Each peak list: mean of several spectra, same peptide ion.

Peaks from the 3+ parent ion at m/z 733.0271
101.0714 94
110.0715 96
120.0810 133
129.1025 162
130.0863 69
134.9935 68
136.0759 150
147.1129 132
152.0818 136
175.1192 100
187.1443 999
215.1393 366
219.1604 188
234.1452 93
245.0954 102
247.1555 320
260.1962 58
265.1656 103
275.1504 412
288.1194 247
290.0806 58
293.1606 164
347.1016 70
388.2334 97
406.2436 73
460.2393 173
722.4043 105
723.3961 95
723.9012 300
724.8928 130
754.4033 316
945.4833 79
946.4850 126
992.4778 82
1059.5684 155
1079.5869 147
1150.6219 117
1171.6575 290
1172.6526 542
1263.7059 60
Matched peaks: y3^2+ at 187.1443, b2 at 215.1393, y13^2+ at 754.4033, y1-H2O at 129.1025, immonium Y at 136.0759, y9 at 1079.5869, immonium F at 120.0810, y1 at 147.1129, y10 at 1150.6219, y13-CH4SO^2+ at 722.4043, immonium H at 110.0715, internal ADC(+57.02) at 347.1016, y1-NH3 at 130.0863, y11 at 1263.7059, y2 at 260.1962
Interpretation: TLADC(+57.02)EPM(+15.99)LASFYHATLLK
Confidence: probable, 90%
Modified residues: carbamidomethylation on C5 and oxidation on M8
Calculated mass: 2196.0595 Da
Matched intensity: 41%
Protein's organism: Escherichia coli

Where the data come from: In terms of species, the sample is from Escherichia coli. Dissociation method: HCD.